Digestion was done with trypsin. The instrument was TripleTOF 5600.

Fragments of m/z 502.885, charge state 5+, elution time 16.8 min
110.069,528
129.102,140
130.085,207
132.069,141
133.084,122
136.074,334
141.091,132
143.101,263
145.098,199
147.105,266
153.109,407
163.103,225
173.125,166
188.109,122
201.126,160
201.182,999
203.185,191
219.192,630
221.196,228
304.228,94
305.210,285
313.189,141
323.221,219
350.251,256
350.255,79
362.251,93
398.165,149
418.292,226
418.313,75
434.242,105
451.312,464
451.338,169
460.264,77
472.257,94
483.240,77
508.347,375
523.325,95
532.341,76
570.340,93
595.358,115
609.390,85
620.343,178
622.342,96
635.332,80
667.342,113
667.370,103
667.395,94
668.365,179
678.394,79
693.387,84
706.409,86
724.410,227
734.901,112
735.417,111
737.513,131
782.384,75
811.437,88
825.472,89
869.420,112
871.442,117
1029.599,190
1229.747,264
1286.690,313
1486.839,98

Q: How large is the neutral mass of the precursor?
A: 2509.389 Da, calculated as (m/z − 1.00728) × 5.

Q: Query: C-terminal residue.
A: The residue is lysine (K).

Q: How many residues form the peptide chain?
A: 18 residues long.

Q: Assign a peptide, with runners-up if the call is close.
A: {"[iTRAQ8plex]-ISDIRPGQDVTVTTNTGK[iTRAQ8plex]": "99%"}

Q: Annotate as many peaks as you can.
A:
- y1, 451.312
- y2, 508.347
- b9, 1286.690
- cleaved tag, 305.210
- b1, 418.292
- b3, 620.343
- b11-H2O 2+, 734.901
- b11, 1486.839
- y13 2+, 811.437
- y4-NH3, 706.409
- y3, 609.390
- b10 2+, 693.387
- b9-NH3 2+, 635.332

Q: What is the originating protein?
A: aconitate hydratase (Ahy_A08g039624, A0A445BWT0), residues 951 to 968; number of other genes with the same peptide: 1.